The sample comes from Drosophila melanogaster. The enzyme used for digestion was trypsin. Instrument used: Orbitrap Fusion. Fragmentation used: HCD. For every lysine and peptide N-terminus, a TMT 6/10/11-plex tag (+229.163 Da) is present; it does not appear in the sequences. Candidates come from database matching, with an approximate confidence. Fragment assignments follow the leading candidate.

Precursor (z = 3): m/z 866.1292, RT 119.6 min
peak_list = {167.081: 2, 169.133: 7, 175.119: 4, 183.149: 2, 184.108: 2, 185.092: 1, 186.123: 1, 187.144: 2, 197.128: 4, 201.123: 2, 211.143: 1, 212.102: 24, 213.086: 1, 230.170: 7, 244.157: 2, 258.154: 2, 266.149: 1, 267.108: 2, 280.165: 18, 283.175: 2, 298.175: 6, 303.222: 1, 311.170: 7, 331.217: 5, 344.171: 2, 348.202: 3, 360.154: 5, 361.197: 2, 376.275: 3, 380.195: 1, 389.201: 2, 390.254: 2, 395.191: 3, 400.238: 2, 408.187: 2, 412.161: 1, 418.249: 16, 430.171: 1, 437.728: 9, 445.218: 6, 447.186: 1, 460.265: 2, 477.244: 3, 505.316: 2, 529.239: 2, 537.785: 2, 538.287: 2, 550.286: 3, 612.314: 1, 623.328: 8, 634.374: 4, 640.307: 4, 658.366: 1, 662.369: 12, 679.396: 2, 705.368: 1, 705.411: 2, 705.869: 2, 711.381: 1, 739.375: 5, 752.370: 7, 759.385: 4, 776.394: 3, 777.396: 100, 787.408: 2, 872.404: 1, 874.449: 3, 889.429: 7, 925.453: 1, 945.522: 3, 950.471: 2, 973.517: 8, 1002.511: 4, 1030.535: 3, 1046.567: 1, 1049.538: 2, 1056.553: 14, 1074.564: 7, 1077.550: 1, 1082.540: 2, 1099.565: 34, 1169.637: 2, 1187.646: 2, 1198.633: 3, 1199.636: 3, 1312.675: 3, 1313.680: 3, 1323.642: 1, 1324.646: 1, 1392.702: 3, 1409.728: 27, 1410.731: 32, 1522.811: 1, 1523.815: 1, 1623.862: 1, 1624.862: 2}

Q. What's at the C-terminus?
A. It is arginine (R).

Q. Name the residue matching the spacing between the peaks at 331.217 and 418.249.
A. Gap 87.032: serine (S), residue mass 87.032.

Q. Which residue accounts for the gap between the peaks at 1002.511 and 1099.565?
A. Peak-to-peak difference 97.054; matches proline (P), residue mass 97.053.

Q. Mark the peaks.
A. y1 +R at 175.119, y2 +W at 361.197, y3 +V at 460.265, y4 +Y at 623.328, y5 +E at 752.370, y6 +H at 889.429, y6(2+) at 445.218, y7 +L at 1002.511, y8 +P at 1099.565, y8(2+) at 550.286, y9 +V at 1198.633, y10 +N at 1312.675, y11 +P at 1409.728, y11(2+) at 705.368, y12 +I at 1522.811, y13 +T at 1623.862, b1 +T at 331.217, b2 +S at 418.249, b4 +PF at 662.369, b5 +D at 777.396, b6 +P at 874.449, b7 +V at 973.517, b8 +T at 1074.564, b9 +I at 1187.646, y2-NH3 at 344.171, y6-NH3 at 872.404, y8-NH3 at 1082.540, y11-NH3 at 1392.702, b2-H2O at 400.238, b5-H2O at 759.385, b8-H2O at 1056.553, b9-H2O at 1169.637, a1 at 303.222, a2 at 390.254, a4 at 634.374, a7 at 945.522, a8 at 1046.567, internal-SP-H2O at 167.081, internal-PV-CO at 169.133, internal-IP-CO at 183.149, internal-PN-CO at 184.108, internal-SP at 185.092, internal-PV at 197.128, internal-VT at 201.123, internal-IP at 211.143, internal-PN at 212.102, internal-DP at 213.086, internal-HE at 267.108, internal-PVT-H2O at 280.165, internal-PVT at 298.175, internal-PNV at 311.170, internal-PLH at 348.202, internal-PFD at 360.154, internal-LHE at 380.195, internal-HEY-H2O at 412.161, internal-HEY at 430.171, internal-SPFD at 447.186, internal-PLHE at 477.244, internal-HEYV at 529.239, internal-PLHEY at 640.307, internal-PNVPLH at 658.366, internal-PLHEYV at 739.375, intact tag at 230.170, y11(2+) iso1 at 705.869, y9 iso1 at 1199.636, y10 iso1 at 1313.680, y11 iso1 at 1410.731, y12 iso1 at 1523.815, y13 iso1 at 1624.862

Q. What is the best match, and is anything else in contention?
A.
* TSPFDPVTIPNVPLHEYVWR (confidence 99%)

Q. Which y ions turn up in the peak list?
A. y1, y2, y3, y4, y5, y6, y7, y8, y9, y10, y11, y12 and y13.